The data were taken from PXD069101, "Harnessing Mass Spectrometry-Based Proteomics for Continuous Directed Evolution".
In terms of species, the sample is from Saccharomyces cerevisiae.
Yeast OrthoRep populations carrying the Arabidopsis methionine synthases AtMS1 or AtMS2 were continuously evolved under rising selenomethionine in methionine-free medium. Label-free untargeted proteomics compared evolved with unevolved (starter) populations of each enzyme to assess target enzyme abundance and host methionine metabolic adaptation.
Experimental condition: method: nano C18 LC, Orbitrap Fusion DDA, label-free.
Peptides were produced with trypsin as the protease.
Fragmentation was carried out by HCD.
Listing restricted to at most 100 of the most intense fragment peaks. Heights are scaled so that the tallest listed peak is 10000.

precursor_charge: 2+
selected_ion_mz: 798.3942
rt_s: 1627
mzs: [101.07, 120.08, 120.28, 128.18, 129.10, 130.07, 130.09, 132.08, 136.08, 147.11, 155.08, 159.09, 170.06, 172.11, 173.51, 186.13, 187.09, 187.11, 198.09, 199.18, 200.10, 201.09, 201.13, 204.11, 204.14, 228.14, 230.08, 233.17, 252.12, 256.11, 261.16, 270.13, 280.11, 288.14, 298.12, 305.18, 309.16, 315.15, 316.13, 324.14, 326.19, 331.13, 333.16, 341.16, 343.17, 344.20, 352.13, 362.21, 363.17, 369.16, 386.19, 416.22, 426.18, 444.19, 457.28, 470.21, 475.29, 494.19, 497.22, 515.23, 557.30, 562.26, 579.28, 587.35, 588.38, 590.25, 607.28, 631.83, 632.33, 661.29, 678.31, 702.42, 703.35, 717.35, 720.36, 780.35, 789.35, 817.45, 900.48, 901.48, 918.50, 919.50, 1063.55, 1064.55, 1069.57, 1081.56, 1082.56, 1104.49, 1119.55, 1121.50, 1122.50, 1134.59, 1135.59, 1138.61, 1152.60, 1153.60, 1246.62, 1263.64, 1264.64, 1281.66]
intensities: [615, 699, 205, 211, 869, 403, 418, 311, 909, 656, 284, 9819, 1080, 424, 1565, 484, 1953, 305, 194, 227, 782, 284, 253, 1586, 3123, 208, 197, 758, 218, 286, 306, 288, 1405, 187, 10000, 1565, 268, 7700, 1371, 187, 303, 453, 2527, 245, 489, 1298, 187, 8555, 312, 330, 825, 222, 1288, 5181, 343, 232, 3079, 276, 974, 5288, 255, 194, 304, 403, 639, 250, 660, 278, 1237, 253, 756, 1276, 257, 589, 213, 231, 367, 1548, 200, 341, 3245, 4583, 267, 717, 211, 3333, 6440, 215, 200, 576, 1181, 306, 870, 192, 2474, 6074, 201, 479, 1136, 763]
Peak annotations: 147.11 y1+, 204.14 y2+, 305.18 y3+, 362.21 y4+, 475.29 y5+, 588.38 y6+, 702.42 y7+, 817.45 y8+, 918.50 y9+, 1081.56 y10+, 1152.60 y11+, 316.13 b2+, 444.19 b3+, 515.23 b4+, 1121.50 b9+, 129.10 y1-H2O+, 130.09 y1-NH3+, 186.13 y2-H2O+, 187.11 y2-NH3+, 344.20 y4-H2O+, 457.28 y5-H2O+, 900.48 y9-H2O+, 1063.55 y10-H2O+, 1134.59 y11-H2O+, 1263.64 y12-NH3+, 631.83 y12-H2O++, 298.12 b2-H2O+, 426.18 b3-H2O+, 497.22 b4-H2O+, 288.14 a2+, 172.11 int. QA-CO, 200.10 int. QA, 228.14 int. NL, 230.08 int. DN, 315.15 int. WQ, 331.13 int. TDN, 343.17 int. DNL, 363.17 int. QAY, 386.19 int. WQA, 494.19 int. YTDN, 101.07 imm(Q), 136.08 imm(Y), 159.09 imm(W)
Top candidate: [+42.0106]-SWQAYTDNLIGTGK - very strong, 99%
Chemical formula: C71H106N18O24
Calculated mass: 1594.7627 Da
Mass error: +7.0 ppm
Explained intensity: 64%
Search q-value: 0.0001
From protein: Profilin (PFY1, P07274)
Protein's organism: Saccharomyces cerevisiae
Observed mass: 1594.774 Da